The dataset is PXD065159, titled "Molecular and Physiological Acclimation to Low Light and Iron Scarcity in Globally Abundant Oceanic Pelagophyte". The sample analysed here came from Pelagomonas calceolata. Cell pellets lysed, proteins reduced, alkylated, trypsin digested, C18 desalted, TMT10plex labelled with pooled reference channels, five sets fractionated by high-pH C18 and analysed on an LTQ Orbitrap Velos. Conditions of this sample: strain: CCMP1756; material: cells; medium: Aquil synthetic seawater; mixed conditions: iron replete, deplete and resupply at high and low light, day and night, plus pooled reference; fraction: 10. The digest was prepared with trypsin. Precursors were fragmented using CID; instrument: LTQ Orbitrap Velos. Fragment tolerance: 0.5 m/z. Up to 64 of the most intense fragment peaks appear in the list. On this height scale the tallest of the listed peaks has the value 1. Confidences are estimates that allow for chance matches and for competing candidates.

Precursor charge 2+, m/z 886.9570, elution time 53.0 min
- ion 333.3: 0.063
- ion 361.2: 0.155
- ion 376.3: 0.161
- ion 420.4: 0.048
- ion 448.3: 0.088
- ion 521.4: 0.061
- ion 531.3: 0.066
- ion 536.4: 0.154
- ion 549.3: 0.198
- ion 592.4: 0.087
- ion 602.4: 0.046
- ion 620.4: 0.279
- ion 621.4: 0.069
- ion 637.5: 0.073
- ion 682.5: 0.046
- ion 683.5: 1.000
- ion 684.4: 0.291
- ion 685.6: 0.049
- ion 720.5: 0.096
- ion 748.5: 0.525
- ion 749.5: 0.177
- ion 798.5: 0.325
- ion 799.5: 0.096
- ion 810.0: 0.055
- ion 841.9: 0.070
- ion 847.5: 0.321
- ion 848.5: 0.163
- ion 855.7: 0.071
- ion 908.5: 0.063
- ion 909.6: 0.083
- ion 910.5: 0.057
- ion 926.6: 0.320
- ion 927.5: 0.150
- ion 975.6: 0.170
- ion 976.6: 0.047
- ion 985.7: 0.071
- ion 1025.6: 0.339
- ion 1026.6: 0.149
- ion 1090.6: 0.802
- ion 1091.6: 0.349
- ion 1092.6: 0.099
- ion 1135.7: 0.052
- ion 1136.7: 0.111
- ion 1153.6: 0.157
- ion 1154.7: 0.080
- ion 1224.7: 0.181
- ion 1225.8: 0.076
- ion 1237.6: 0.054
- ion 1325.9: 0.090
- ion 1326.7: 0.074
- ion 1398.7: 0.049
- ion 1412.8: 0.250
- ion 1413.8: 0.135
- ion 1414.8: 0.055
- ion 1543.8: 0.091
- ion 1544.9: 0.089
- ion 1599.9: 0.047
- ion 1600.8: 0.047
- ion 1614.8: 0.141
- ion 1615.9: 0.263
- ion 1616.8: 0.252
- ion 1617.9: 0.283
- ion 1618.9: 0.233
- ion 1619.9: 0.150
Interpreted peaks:
y1 376.3
y2 536.4
y3 683.5
y4 798.5
y5 926.6
y6 1025.6
y7 1153.6
y8 1224.7
y9 1325.9
y10 1412.8
b1 361.2
b2 448.3
b3 549.3
b4 620.4
b5 748.5
b6 847.5
b7 975.6
b8 1090.6
b9 1237.6
y5-18 908.5
y5-17 909.6
y7-18 1135.7
y7-17 1136.7
b3-18 531.3
b4-18 602.4
a1 333.3
a2 420.4
a3 521.4
a4 592.4
a5 720.5
b4 13C 621.4
y3 13C 684.4
b5 13C 749.5
y4 13C 799.5
b6 13C 848.5
y5-17 13C 910.5
y5 13C 927.5
b7 13C 976.6
y6 13C 1026.6
b8 13C 1091.6
y7 13C 1154.7
y8 13C 1225.8
y9 13C 1326.7
y10 13C 1413.8
Leading candidate: (+229.16)-MSTAQVQDFC(+57.02)K(+229.16), confident, 99%
Chemical formula: C70[13C]8H127N17[15N]2O23S2; Theoretical neutral mass: 1771.9003 Da; Mass error: -0.5 ppm; Matched intensity: 79%; Cleavages seen: 10 of 10; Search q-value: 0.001; From protein: Apple domain-containing protein (PCAL00307_LOCUS22635, A0A7S4A8E9); Position in protein: 81-91; Neutral mass: 1771.899 Da; Order not fixed by the main ion series: none